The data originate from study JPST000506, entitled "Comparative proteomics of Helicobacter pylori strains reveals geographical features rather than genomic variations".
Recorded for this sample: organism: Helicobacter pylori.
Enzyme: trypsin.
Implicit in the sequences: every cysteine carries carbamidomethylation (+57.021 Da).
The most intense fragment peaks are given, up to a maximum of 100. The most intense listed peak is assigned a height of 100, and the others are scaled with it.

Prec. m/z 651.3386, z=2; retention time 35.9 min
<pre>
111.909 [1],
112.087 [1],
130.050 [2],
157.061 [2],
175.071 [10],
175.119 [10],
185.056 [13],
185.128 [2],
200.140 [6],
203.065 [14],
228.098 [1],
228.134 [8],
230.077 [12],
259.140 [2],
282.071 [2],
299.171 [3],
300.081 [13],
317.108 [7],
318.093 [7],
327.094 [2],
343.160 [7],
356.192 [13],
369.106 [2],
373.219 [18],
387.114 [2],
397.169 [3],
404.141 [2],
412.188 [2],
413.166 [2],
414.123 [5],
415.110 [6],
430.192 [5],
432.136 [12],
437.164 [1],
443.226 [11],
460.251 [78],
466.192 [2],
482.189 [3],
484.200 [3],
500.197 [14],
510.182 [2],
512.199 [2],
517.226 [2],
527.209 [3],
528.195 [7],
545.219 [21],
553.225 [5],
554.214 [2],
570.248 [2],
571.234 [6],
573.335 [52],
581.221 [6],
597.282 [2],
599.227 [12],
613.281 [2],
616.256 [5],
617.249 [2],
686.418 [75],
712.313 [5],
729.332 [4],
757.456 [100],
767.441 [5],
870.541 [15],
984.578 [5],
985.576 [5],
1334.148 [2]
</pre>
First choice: DSDNLALISPTR (prob. 99%)
PTMs: none | Elemental formula: C54H92N16O21 | Theoretical neutral mass: 1300.6623 Da | Error: +0.3 ppm | Intensity explained: 87% | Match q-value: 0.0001 | Source protein: Methionine--tRNA ligase (metG, P56127) | Residues whose order the peaks leave open: D1-S2, P10-T11
Assignments:
y1 175.119
y3 373.219
y4 460.251
y5 573.335
y6 686.418
y7 757.456
y8 870.541
y9 984.578
b2 203.065
b3 318.093
b4 432.136
b5 545.219
b6 616.256
y2-NH3 259.140
y3-NH3 356.192
y4-NH3 443.226
b2-H2O 185.056
b3-H2O 300.081
b4-H2O 414.123
b4-NH3 415.110
b5-H2O 527.209
b5-NH3 528.195
b6-NH3 599.227
b7-NH3 712.313
a2 175.071
a4 404.141
a5 517.226
int(LA) 185.128
int(NL-CO) 200.140
int(NL) 228.134
int(DN) 230.077
int(NLA) 299.171
int(SDN) 317.108
int(DNL) 343.160
int(SDNL) 430.192
imm(R-NH3) 112.087
y9 isotope 985.576